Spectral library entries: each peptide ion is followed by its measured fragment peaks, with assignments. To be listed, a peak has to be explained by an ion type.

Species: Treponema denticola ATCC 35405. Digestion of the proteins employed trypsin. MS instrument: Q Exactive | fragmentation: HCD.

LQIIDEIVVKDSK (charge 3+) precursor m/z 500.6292
129.1024	100	y1-18
130.0867	25	y1-17
147.1133	35	y1
214.1552	18	a2
216.1350	4	y2-18
224.1403	4	b2-18
225.1237	22	b2-17
234.1449	51	y2
242.1504	48	b2
331.1624	6	y3-18
342.2019	16	int(IID)
343.1990	5	int(VKD)
349.1722	25	y3
355.2357	11	b3
358.1619	47	int(IDE)
442.2661	5	int(VVKD)
457.2299	21	int(DEIV)
459.2591	5	y4-18
471.2453	13	int(IIDE)
477.2682	35	y4
516.7816	4	y9^2+
558.3269	3	y5-18
576.3347	37	y5
675.4045	28	y6
694.3805	3	b6-18
788.4921	14	y7
917.5286	5	y8
1032.5533	26	y9
Probability: 0.99